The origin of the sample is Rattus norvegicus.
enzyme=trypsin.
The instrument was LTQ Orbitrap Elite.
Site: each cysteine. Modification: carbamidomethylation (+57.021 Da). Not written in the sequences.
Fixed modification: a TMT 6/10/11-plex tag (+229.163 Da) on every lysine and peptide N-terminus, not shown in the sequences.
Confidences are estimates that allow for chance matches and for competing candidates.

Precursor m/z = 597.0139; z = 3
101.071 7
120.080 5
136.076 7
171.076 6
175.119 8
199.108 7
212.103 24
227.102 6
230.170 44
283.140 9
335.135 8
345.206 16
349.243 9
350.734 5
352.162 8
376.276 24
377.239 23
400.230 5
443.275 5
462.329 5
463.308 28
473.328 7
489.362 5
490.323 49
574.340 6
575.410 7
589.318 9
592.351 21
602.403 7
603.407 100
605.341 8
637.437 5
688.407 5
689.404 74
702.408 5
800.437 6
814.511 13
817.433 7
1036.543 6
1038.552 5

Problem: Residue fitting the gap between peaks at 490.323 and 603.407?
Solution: The peaks are 113.084 apart, matching leucine or isoleucine (L/I) with residue mass 113.084.

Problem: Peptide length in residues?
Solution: Its length is 12 residues.

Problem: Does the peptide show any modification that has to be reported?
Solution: No, nothing to report.

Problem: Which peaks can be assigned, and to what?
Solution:
y(1) +K: 376.276
y(2) +S: 463.308
y(3) +E: 592.351
y(4) +P: 689.404
y(4)^2+: 345.206
b(1) +F: 377.239
b(2) +L: 490.323
b(3) +I: 603.407
b(5) +PN: 814.511
y(3)-H2O: 574.340
y(5)-NH3: 800.437
y(5)-H2O^2+: 400.230
a(1): 349.243
a(2): 462.329
a(3): 575.410
PE-CO internal: 199.108
PN internal: 212.103
PE internal: 227.102
PNA internal: 283.140
Imm-Q: 101.071
Imm-F: 120.080
whole tag: 230.170

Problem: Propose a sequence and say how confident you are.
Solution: FLIPNASQPESK
Est. probability: 99%

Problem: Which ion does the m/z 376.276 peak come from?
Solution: m/z 376.276 is due to y(1), that is, the last residue (K), charge 1+.

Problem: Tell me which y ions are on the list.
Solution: y1, y2, y3 and y4.

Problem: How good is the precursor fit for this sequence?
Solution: m/z calculated: 597.0135. Resulting error: +0.6 ppm.